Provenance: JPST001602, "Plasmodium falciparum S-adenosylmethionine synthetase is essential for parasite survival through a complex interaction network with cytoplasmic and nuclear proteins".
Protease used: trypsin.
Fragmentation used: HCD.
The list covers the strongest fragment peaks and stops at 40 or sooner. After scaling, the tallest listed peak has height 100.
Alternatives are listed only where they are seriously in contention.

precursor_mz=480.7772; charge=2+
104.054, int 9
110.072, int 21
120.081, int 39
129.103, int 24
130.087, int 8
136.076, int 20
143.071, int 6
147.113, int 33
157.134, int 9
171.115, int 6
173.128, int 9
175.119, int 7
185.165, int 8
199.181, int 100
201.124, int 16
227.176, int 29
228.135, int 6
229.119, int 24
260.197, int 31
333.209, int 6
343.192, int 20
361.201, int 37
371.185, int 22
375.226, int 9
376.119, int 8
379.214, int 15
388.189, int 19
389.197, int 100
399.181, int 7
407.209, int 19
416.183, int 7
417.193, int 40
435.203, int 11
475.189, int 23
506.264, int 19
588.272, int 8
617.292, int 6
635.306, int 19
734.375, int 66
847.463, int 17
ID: IIVEMDIK (99%)
Calculated monoisotopic mass: 959.5362 Da
Error: +3.8 ppm
Matched intensity: 45%
Order not shown by the fragments: none
Peak assignments:
104.054, int 9 (imm M)
110.072, int 21 (?)
120.081, int 39 (?)
129.103, int 24 (y1-H2O)
130.087, int 8 (y1-NH3)
136.076, int 20 (?)
143.071, int 6 (?)
147.113, int 33 (y1)
157.134, int 9 (?)
171.115, int 6 (?)
173.128, int 9 (?)
175.119, int 7 (?)
185.165, int 8 (?)
199.181, int 100 (a2)
201.124, int 16 (?)
227.176, int 29 (b2)
228.135, int 6 (?)
229.119, int 24 (?)
260.197, int 31 (y2)
333.209, int 6 (?)
343.192, int 20 (?)
361.201, int 37 (?)
371.185, int 22 (?)
375.226, int 9 (y3)
376.119, int 8 (EMD internal)
379.214, int 15 (?)
388.189, int 19 (?)
389.197, int 100 (?)
399.181, int 7 (?)
407.209, int 19 (?)
416.183, int 7 (?)
417.193, int 40 (?)
435.203, int 11 (?)
475.189, int 23 (VEMD internal)
506.264, int 19 (y4)
588.272, int 8 (?)
617.292, int 6 (y5-H2O)
635.306, int 19 (y5)
734.375, int 66 (y6)
847.463, int 17 (y7)